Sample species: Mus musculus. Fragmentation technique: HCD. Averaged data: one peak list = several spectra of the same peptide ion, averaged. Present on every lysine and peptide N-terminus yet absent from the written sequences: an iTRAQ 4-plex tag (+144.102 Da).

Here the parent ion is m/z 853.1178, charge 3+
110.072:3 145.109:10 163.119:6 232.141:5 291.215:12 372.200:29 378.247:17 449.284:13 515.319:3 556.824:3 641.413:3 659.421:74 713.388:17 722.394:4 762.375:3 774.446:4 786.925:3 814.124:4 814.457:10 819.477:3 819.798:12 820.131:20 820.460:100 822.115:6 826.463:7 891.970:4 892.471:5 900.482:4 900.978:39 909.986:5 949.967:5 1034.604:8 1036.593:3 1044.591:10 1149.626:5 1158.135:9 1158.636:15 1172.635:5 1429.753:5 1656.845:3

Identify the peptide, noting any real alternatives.
SAS[+79.9663]PSQKRPTDFIDPLASK - 95%

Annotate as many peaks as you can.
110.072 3 ?
145.109 10 tag ion
163.119 6 ?
232.141 5 b1
291.215 12 y1
372.200 29 b3-98
378.247 17 y2
449.284 13 y3
515.319 3 ?
556.824 3 b8-98^2+
641.413 3 y5-18
659.421 74 y5
713.388 17 b11-98^2+
722.394 4 ?
762.375 3 b11^2+
774.446 4 y6
786.925 3 b12-98^2+
814.124 4 ?
814.457 10 ?
819.477 3 ?
819.798 12 ?
820.131 20 ?
820.460 100 parent-98^3+
822.115 6 ?
826.463 7 ?
891.970 4 ?
892.471 5 ?
900.482 4 ?
900.978 39 b14-98^2+
909.986 5 ?
949.967 5 b14^2+
1034.604 8 y8
1036.593 3 ?
1044.591 10 y16^2+
1149.626 5 y9
1158.135 9 ?
1158.636 15 ?
1172.635 5 ?
1429.753 5 ?
1656.845 3 ?

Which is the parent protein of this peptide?
RNA polymerase II elongation factor ELL (Ell, O08856), residues 308 to 326.

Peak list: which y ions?
y1, y2, y3, y5, y6, y8, y9 and y16.

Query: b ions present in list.
b1, b11 and b14.

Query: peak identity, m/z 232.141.
Ion: b1. m/z: 232.141. Corresponds to the first residue (S), charge 1+.